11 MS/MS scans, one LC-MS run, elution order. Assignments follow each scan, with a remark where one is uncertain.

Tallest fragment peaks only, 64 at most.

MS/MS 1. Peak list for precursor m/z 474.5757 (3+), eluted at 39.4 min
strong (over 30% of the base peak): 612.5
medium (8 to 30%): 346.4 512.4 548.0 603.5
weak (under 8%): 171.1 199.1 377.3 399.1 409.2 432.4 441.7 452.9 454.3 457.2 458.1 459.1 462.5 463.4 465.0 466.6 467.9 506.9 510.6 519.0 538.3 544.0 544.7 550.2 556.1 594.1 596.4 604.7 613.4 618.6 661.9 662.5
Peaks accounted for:
556.1  y9 2+
612.5  y10 2+
661.9  y11 2+
199.1  b2
441.7  y7-H2O 2+
603.5  y10-H2O 2+
171.1  a2
Proposed sequence: VVLPIENYM(ox)DGR
P(correct): 40%
Competing matches: anything else 60%
Observed mass: 1420.705 Da

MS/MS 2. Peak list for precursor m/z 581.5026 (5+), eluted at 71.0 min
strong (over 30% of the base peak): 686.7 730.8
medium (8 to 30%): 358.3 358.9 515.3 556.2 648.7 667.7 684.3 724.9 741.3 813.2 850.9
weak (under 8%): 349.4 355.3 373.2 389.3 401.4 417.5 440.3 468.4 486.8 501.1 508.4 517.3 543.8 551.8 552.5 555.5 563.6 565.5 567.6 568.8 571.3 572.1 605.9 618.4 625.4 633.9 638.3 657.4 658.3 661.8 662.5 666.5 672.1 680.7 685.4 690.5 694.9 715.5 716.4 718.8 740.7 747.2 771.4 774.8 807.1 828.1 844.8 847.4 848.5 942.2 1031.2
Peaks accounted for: -
Proposed sequence: unassigned
Observed mass: 2902.477 Da

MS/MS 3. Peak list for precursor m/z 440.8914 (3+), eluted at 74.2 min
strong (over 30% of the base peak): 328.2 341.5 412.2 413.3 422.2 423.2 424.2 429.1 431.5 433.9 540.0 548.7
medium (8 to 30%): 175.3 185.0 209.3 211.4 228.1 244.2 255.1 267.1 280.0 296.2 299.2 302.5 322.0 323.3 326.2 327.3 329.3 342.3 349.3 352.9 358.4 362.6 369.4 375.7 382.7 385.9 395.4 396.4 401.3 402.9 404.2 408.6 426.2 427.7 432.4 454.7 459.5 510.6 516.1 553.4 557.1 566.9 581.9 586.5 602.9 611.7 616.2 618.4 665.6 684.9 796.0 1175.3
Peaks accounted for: -
Proposed sequence: unassigned
Observed mass: 1319.652 Da

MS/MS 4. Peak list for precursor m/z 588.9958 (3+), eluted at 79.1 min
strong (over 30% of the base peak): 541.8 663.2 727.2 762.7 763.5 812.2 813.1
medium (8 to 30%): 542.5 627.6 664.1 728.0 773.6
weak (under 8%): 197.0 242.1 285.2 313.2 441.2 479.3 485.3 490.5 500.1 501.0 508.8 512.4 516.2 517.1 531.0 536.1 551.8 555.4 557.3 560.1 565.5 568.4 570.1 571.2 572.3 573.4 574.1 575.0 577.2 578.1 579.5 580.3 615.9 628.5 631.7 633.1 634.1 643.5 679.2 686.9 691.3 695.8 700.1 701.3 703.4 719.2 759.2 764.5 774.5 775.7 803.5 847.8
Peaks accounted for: -
Proposed sequence: unidentified
Observed mass: 1763.966 Da

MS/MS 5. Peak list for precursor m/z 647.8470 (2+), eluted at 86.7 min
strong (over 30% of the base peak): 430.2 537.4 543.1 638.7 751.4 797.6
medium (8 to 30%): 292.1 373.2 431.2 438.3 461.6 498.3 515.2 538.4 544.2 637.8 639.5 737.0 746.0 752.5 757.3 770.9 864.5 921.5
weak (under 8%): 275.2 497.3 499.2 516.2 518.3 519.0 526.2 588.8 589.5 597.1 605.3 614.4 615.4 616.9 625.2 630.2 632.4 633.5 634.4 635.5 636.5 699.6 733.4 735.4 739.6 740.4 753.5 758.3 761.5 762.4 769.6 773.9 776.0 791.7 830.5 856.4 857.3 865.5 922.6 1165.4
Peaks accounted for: -
Proposed sequence: none found
Observed mass: 1293.679 Da

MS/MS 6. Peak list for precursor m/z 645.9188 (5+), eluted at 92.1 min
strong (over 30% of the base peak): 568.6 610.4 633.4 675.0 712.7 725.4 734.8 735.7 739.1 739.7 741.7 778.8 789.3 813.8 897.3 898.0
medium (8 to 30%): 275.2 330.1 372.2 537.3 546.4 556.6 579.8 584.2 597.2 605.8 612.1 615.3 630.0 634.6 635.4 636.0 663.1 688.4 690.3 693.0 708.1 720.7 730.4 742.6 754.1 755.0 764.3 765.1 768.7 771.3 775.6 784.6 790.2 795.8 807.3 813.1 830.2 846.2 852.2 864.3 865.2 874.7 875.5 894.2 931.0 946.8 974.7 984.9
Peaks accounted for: -
Proposed sequence: unknown
Observed mass: 3224.558 Da

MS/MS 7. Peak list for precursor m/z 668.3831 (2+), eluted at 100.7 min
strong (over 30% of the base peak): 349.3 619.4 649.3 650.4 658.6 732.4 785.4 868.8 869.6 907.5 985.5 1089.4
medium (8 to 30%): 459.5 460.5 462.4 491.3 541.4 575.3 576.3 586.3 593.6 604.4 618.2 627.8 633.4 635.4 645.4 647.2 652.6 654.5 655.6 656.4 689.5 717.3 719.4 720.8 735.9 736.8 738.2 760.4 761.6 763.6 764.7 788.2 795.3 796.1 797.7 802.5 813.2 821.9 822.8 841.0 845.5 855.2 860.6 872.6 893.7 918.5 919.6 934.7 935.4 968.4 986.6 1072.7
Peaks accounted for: -
Proposed sequence: none found
Observed mass: 1334.752 Da

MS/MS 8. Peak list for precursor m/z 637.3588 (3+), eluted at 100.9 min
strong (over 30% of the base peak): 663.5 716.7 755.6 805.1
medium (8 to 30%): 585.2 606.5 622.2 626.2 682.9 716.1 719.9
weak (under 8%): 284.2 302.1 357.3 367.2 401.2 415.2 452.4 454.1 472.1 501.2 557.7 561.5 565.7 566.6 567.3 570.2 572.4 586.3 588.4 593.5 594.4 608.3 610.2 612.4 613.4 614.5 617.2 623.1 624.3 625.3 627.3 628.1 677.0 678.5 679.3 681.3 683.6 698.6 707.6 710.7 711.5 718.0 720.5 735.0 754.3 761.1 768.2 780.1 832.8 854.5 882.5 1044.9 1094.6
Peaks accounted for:
501.2  y4
606.5  y10 2+
663.5  y12 2+
719.9  y13 2+
755.6  y14 2+
805.1  y15 2+
854.5  y16 2+
302.1  b3
401.2  b4
472.1  b5
585.2  b6
284.2  b3-H2O
454.1  b5-H2O
567.3  b6-H2O
681.3  b8-H2O
626.2  y11-H2O 2+ or y11-NH3 2+
586.3  b6 13C
Proposed sequence: DSVVALGGPSWIVQLGRR
P(correct): 90%
Observed mass: 1909.055 Da

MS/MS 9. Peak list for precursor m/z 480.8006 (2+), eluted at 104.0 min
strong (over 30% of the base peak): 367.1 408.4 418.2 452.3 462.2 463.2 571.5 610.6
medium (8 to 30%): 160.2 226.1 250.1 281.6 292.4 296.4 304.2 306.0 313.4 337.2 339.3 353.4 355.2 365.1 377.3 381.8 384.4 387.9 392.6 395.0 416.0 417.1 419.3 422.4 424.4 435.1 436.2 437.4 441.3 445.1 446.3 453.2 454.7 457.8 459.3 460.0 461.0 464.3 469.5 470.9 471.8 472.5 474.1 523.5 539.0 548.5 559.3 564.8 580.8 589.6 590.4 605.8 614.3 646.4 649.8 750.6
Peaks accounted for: -
Proposed sequence: no reliable match
Observed mass: 959.587 Da

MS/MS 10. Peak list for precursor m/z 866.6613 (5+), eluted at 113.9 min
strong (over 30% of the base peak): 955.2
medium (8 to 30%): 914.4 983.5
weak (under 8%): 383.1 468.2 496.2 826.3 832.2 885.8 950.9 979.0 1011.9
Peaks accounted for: -
Proposed sequence: no peptide assigned
Observed mass: 4328.270 Da

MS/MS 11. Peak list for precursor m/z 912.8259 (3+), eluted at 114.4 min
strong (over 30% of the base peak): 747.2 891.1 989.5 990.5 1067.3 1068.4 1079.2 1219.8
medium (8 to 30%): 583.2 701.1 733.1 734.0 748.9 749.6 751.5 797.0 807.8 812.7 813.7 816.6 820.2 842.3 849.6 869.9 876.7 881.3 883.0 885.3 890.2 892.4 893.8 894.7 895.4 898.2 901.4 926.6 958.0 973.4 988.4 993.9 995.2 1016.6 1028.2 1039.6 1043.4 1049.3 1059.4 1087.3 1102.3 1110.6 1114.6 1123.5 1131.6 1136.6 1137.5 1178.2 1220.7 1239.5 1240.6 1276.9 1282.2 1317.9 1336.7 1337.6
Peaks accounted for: -
Proposed sequence: none found
Observed mass: 2735.456 Da

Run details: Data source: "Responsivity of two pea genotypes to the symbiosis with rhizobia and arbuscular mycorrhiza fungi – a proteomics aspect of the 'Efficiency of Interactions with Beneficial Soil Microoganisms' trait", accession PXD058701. Sample source (organism): Lathyrus oleraceus. Roots ground frozen, phenol extraction with methanol/ammonium acetate precipitation, TCEP/iodoacetamide, trypsin digestion, C18 stage-tip cleanup; label-free nanoLC (PepMap C18) DDA on LTQ-Orbitrap XL. Recorded for this sample: strain: k-3358 (low responsive); material: root; treatment: non-inoculated control; time: 4 weeks growth; medium: non-sterile soil. Proteins were digested with trypsin. Fragmentation | CID. Low-resolution MS/MS; allow 0.5 m/z on fragment masses.